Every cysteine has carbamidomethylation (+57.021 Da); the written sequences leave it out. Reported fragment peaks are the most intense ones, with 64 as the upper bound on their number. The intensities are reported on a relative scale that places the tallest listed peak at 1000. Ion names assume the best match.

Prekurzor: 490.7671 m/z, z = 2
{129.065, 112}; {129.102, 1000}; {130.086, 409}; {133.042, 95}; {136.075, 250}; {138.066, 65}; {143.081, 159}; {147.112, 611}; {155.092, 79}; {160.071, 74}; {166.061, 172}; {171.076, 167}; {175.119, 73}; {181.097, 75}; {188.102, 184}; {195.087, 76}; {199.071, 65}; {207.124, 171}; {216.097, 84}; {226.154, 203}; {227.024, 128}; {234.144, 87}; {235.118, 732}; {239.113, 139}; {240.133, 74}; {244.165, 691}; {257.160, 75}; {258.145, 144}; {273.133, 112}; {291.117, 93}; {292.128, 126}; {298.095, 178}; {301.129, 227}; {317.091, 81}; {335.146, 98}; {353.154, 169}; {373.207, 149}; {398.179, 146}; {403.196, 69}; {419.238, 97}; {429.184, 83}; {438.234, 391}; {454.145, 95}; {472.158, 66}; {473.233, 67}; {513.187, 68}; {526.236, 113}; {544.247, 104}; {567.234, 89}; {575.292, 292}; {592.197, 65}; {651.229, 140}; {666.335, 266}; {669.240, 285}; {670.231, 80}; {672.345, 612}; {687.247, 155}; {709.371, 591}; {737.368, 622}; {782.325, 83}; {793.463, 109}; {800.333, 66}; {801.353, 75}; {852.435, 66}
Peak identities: {"y1": 147.112, "y2": 244.165, "y7": 793.463, "b6": 666.335, "b7": 737.368, "y1-H2O": 129.102, "y1-NH3": 130.086, "y2-H2O": 226.154, "a2": 160.071, "a7": 709.371}
Proposed peptide: (carb)-GSPRPQAPK
How sure: 0.70
Close rivals: other 0.30

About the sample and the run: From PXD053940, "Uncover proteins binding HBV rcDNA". Biological source: Homo sapiens. Host proteins taking part in repair of hepatitis B virus relaxed circular DNA into cccDNA were sought with an in vitro repair system. Streptavidin beads carrying biotinylated HBV rcDNA, or beads without rcDNA as control, were incubated with HepG2-NTCP-K7 cell extract, and the bound proteins were identified by mass spectrometry. Digestion of the proteins employed trypsin. Tandem mass spectra were obtained on Orbitrap Exploris 480 by means of HCD fragmentation.